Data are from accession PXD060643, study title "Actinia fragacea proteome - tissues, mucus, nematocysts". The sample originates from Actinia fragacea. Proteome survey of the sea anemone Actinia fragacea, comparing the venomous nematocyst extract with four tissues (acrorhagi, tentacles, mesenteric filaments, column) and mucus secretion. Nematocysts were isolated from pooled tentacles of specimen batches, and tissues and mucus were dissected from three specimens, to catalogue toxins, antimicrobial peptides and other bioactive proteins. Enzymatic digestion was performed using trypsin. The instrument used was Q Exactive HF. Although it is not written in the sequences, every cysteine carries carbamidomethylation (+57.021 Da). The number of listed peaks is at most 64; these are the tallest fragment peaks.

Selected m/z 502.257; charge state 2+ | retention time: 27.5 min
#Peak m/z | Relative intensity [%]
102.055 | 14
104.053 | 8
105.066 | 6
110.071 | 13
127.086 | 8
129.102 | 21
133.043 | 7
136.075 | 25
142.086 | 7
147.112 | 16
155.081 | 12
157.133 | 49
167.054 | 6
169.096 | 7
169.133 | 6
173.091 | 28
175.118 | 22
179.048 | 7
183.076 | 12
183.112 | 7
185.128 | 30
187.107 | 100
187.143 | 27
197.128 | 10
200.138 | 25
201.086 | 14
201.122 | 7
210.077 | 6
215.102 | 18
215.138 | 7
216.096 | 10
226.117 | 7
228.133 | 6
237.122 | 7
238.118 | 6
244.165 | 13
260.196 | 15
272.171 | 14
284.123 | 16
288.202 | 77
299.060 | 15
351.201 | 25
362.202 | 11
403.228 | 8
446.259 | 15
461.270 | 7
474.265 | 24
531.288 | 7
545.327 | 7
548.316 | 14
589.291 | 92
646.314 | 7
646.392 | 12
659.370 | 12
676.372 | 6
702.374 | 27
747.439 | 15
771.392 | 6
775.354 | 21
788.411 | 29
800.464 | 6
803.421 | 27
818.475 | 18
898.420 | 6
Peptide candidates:
1) EATIDADLR (0.99)
Mods: none; Formula: C41H70N12O17; Calculated monoisotopic mass: 1002.4982 Da; Bonds covered: 7 of 8; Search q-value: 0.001; From protein: Aminopeptidase (LOC116307796, A0A6P8J852); Position in protein: 733-741; Residues whose order the peaks leave open: E1-A2
Fragment assignments: 589.291 -> y5; 288.202 -> y2; 173.091 -> a2; 803.421 -> y7; 702.374 -> y6; 474.265 -> y4; 175.118 -> y1; 284.123 -> b3-H2O; 201.086 -> b2; 102.055 -> a1; 183.076 -> b2-H2O; 403.228 -> y3
Probable second peptide in the scan: DVENVGELK (2+, m/z 501.76): 147.112 -> y1; 215.102 -> b2; 260.196 -> y2; 446.259 -> y4; 545.327 -> y5; 659.370 -> y6; 788.411 -> y7